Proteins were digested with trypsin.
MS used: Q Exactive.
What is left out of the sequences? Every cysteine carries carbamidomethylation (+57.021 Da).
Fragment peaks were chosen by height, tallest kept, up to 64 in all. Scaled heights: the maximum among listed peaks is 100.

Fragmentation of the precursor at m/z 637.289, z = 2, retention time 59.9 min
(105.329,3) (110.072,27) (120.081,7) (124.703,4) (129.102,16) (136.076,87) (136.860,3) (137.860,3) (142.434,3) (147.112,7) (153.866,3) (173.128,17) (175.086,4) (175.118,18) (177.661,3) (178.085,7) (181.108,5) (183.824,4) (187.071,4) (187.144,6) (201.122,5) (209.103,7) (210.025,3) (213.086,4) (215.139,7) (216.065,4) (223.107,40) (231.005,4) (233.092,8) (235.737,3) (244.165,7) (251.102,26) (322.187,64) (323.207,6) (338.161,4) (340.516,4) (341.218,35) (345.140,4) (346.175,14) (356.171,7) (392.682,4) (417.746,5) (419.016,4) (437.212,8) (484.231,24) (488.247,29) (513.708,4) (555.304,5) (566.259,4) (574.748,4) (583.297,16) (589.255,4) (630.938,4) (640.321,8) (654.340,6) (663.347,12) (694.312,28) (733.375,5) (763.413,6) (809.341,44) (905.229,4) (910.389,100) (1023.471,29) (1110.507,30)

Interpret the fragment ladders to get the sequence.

Taking the precursor at m/z 637.289 with its charge of 2+, we get a neutral mass of 1272.563 Da.

y ladder, read from the C-terminal end, beginning with water plus a proton (19.018):
y1 175.118: +156.100 = R
y2 322.187: +147.069 = F
y3 437.212: +115.025 = D
y4 566.259: +129.047 = E
y5 694.312: +128.053 = Q
y6 809.341: +115.029 = D
y7 910.389: +101.048 = T
y8 1023.471: +113.082 = L/I
y9 1110.507: +87.036 = S
From: last y ion; to: whole peptide (MH+); difference: 163.06 = Y

Match = YSITDQEDFR, mass (calc.) = 1272.562 Da. Telling L from I takes more than these masses.

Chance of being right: 99%
Peak labels: {"Imm-F": 120.081, "Imm-Y": 136.076, "internal-SI-CO": 173.128, "y1": 175.118, "internal-IT-CO": 187.144, "internal-SI": 201.122, "internal-IT": 215.139, "a2": 223.107, "b2-H2O": 233.092, "b2": 251.102, "y2": 322.187, "internal-TDQ": 345.140, "b3-H2O": 346.175, "y3": 437.212, "y4": 566.259, "y5": 694.312, "y6": 809.341, "y7": 910.389, "y8": 1023.471, "y9": 1110.507}